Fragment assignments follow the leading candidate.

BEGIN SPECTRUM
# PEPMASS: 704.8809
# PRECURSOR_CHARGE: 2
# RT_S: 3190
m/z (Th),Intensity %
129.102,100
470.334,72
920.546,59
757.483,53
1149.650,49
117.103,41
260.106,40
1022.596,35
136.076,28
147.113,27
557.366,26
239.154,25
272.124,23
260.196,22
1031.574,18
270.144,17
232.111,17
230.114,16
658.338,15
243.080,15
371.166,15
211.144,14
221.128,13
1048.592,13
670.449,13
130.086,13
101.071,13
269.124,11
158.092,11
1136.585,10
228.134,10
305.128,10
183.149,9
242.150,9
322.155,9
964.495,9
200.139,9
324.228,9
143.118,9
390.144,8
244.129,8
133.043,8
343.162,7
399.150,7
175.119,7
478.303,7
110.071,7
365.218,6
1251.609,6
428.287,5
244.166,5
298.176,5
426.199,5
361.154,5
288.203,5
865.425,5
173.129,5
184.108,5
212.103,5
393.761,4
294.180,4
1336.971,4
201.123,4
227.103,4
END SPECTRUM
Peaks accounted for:
y(1) +K 147.113
y(2) +L 260.196
y(4) +PL 470.334
y(5) +S 557.366
y(6) +L 670.449
y(7) +S 757.483
y(8) +Y 920.546
y(10) +TQ 1149.650
b(2) +VC(+57.02) 260.106
b(3) +T 361.154
y(1)-H2O 129.102
y(1)-NH3 130.086
y(9)-NH3 1031.574
a(2) 232.111
int(SL-CO) 173.129
int(PL-CO) 183.149
int(SL) 201.123
int(PL) 211.144
int(TQ-H2O) 212.103
int(TQ) 230.114
int(LSP) 298.176
int(PLL) 324.228
int(C(+57.02)TQ) 390.144
immonium Q 101.071
immonium C(cam) 133.043
immonium Y 136.076
Suggested sequence: VC(+57.02)TQYSLSPLLK (almost certain, 99%)
Mods: carbamidomethylation on C2; Formula: C63H105N15O19S; Calculated mass: 1407.7432 Da; Precursor mass error: +2.9 ppm; Bond coverage: 9 of 11; Organism: Schistosoma mansoni; Observed mass: 1407.747 Da; Order taken from the database: V1-C2, P9-L10

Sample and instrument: The biological material was derived from Schistosoma mansoni. The sample: material: esophageal fragment; time: adult, 45 days after mouse infection. The peptides come from proteins digested with trypsin.